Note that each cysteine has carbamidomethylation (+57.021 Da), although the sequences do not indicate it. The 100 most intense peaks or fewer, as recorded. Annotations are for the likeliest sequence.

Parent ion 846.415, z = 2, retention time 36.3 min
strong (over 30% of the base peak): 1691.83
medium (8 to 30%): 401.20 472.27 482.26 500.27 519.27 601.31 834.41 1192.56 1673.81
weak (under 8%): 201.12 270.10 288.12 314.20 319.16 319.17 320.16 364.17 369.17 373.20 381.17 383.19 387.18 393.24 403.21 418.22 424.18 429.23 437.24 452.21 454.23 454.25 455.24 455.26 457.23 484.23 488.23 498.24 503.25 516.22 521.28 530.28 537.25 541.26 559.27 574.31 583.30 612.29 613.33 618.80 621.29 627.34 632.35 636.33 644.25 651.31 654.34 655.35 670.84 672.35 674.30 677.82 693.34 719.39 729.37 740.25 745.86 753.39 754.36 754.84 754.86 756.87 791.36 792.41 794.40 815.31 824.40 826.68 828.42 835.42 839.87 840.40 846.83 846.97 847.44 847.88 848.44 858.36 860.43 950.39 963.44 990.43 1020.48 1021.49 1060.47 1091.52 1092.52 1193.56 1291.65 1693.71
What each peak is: 288.12 is ADT internal; 314.20 is ITV internal; 319.16 is y3; 320.16 is y3 isotope; 373.20 is a4; 383.19 is b4-H2O; 387.18 is ADTV internal; 401.20 is b4; 418.22 is y4; 429.23 is ITVD internal; 472.27 is a5; 482.26 is b5-H2O; 500.27 is b5; 519.27 is y5; 537.25 is y11-H2O 2+; 583.30 is b6-H2O; 601.31 is b6; 632.35 is y6; 654.34 is b7-H2O; 672.35 is b7; 719.39 is y7; 729.37 is b8; 754.36 is y15 2+; 754.86 is y15 2+ isotope; 834.41 is y8; 835.42 is y8 isotope; 840.40 is b9-H2O; 963.44 is y9; 1020.48 is y10; 1060.47 is b11; 1091.52 is y11; 1192.56 is y12; 1193.56 is y12 isotope; 1291.65 is y13; 1691.83 is prec
Candidate: LADTVTAGEDSITVDGK
Chance of being right: 99%
Modifications: none | Elemental formula: C70H118N18O30 | Explained intensity: 65% | Bonds covered: 12 of 16 | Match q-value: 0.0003 | Measured neutral mass: 1690.815 Da

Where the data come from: The peptides result from digestion with trypsin.